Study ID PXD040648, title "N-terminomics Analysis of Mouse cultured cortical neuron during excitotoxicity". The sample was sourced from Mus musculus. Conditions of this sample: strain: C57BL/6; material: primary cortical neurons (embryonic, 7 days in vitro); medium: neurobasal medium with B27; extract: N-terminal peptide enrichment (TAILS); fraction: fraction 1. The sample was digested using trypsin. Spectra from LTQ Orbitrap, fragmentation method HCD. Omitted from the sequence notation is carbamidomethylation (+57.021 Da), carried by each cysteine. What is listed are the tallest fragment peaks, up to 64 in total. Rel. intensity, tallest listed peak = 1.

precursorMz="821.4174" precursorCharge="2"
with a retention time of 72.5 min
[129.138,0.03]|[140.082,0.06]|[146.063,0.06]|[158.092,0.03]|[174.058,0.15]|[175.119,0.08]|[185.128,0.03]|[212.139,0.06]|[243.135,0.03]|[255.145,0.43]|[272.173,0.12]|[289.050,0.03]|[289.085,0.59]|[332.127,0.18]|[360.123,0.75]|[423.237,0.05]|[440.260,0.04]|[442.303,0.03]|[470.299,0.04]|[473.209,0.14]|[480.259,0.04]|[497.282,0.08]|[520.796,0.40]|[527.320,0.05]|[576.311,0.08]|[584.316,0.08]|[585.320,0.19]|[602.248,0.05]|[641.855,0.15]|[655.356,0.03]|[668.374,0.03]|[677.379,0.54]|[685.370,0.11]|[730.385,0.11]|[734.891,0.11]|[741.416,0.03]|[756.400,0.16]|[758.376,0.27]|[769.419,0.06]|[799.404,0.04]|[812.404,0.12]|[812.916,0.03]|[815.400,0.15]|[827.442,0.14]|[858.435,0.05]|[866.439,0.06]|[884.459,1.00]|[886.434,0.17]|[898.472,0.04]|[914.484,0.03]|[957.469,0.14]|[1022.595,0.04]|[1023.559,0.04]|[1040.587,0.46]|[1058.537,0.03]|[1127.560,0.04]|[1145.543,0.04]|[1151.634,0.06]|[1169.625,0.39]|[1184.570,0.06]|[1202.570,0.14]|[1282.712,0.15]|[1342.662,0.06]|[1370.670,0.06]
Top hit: [Acetyl]-MDALEKGAVTSGPAPR
Confidence: moderate
Other possibilities: [Acetyl]-MDALEKGVATSGPAPR (very low)
The order of two neighbouring residues is in doubt.
Observed mass: 1640.820 Da
Peak identities (top candidate):
a1	146.063
y1-NH3	158.092
b1	174.058
y1	175.119
internal-AL	185.128
internal-LE	243.135
y2-NH3	255.145
y2	272.173
b2	289.085
a3	332.127
b3	360.123
y4-NH3	423.237
y4	440.260
b4	473.209
y5-NH3	480.259
y5	497.282
y11 2+	520.796
y12-H2O 2+	576.311
y6	584.316
y12 2+	585.320
b5	602.248
y13 2+	641.855
y14-H2O 2+	668.374
y14 2+	677.379
y7	685.370
y15 2+	734.891
prec-H2O 2+	812.404
b9	957.469
y11-NH3	1023.559
y11	1040.587
b11	1145.543
y12	1169.625
b12-H2O	1184.570
b12	1202.570
y13	1282.712
a14	1342.662
b14	1370.670